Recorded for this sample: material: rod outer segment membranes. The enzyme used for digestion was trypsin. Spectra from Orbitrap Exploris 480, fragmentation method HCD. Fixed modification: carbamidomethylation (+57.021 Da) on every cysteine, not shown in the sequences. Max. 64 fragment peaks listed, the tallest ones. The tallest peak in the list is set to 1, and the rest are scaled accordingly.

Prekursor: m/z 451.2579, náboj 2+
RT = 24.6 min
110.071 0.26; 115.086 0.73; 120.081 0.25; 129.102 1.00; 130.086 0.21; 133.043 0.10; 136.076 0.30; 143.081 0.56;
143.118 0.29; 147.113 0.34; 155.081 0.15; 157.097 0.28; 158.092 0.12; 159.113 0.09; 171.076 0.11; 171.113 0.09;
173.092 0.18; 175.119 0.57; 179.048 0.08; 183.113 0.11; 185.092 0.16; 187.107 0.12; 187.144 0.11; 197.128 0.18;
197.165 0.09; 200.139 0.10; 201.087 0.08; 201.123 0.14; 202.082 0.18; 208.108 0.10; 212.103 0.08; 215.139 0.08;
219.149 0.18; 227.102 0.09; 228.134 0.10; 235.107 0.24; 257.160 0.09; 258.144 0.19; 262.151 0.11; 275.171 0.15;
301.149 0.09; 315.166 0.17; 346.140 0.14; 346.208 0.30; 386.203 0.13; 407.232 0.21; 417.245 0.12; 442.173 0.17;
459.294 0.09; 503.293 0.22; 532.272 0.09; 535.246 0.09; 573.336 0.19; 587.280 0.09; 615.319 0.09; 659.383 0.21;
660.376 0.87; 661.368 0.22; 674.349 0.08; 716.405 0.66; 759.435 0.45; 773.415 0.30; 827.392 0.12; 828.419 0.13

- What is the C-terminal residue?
  Lysine [K].

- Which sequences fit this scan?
    AAVSNIAQK, probability 99%

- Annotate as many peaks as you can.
  m/z 129.102: y1-H2O
m/z 115.086: a2
m/z 143.081: b2
m/z 759.435: y7
m/z 147.113: y1
m/z 346.208: y3
m/z 130.086: y1-NH3
m/z 573.336: y5
m/z 258.144: y2-NH3
m/z 315.166: internal SNI
m/z 275.171: y2
m/z 386.203: internal SNIA
m/z 301.149: internal VSN
m/z 459.294: y4
m/z 257.160: y2-H2O

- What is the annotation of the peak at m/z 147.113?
  mz=147.113; ion=y1; description=the last residue (K), charge 1+

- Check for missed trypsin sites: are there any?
  It has none.